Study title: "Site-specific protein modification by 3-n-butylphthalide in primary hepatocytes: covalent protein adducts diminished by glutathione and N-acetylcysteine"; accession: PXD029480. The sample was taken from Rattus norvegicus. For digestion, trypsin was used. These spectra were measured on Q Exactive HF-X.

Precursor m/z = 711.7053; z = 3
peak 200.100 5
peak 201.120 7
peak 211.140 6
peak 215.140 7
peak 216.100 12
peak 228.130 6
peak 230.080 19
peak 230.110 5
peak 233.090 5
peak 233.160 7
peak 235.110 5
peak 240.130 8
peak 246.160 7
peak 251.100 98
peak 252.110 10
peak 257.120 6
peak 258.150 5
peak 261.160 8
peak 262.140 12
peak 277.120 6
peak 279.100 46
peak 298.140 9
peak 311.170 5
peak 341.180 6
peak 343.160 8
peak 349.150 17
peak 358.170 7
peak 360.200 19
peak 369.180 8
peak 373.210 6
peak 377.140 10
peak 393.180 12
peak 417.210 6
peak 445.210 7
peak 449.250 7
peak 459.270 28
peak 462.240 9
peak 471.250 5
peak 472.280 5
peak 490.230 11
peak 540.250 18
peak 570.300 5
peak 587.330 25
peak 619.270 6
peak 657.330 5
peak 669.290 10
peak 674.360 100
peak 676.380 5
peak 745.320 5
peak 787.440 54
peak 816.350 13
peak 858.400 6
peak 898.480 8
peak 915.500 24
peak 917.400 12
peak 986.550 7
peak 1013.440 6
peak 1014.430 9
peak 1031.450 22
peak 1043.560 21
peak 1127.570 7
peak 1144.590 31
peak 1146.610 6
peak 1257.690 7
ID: GGDFLEGSIITGAQLSQVNAR (confident, 99%)
Modified residues: none
Theoretical neutral mass: 2132.0862 Da
Backbone bonds with an ion: 15 of 20
Protein match: Peroxisomal acyl-coenzyme A oxidase 1 (Acox1, P07872)
Precursor neutral mass: 2132.094 Da
Residues whose order the peaks leave open: G1-D3, G7-I9, A20-R21
Peak labels: 674.360 -> y6, 787.440 -> y7, 1144.590 -> y11, 459.270 -> y4, 587.330 -> y5, 915.500 -> y8, 1043.560 -> y10, 360.200 -> y3, 230.080 -> b3, 349.150 -> a4, 216.100 -> SQ internal, 490.230 -> b5, 377.140 -> b4, 898.480 -> y8-17, 261.160 -> FL internal, 358.170 -> TGAQ internal, 1127.570 -> y11-17, 449.250 -> y8-18^2+, 246.160 -> y2, 986.550 -> y9, 1257.690 -> y12, 215.140 -> IT internal, 858.400 -> b9-18, 619.270 -> b6, 657.330 -> y6-17, 570.300 -> y5-17, 745.320 -> b8-18